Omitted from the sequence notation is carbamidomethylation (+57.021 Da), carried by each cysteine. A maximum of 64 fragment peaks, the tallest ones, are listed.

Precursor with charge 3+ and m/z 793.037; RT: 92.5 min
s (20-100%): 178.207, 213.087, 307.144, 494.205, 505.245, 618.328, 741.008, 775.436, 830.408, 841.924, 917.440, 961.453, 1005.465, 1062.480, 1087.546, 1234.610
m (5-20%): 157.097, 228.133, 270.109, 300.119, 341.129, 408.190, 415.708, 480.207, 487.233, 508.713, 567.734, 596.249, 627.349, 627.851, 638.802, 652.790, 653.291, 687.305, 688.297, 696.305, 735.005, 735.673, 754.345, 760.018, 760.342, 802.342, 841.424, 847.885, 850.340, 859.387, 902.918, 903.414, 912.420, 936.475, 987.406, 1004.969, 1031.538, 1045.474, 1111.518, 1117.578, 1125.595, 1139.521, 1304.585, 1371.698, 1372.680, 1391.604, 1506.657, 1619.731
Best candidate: VGPN(deam)SVQCYHFGLSPDLPTCK (prob. 0.95)
Mods: deamidation on N4 | Intensity explained: 60% | Cleavages seen: 14 of 20 | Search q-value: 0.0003 | Organism: Macaca mulatta
Assignments:
  307.144 y2+
  408.190 y3+
  505.245 y4+
  618.328 y5+
  830.408 y7+
  415.708 y7++
  917.440 y8+
  1087.546 y10+
  1234.610 y11+
  847.885 y14++
  961.453 y16++
  1004.969 y17++
  1062.480 y18++
  741.008 y19+++
  1139.521 y20++
  760.018 y20+++
  157.097 b2+
  487.233 y4-H2O+
  902.918 y15-H2O++
  213.087 internal PN(deam)
  228.133 internal VQ
  270.109 internal GPN(deam)
  300.119 internal PN(deam)S
  903.414 y15-H2O++ M+1
  1005.465 y17++ M+1

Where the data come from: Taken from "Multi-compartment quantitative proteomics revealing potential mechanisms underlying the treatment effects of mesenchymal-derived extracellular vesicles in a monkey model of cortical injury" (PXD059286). The origin of the sample is Macaca mulatta. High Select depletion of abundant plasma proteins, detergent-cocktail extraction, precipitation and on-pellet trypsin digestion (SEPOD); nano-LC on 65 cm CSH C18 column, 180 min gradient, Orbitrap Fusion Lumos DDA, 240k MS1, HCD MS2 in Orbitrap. Protein digestion was performed with trypsin. Peptides were fragmented with HCD and the spectra were recorded on Orbitrap Fusion Lumos.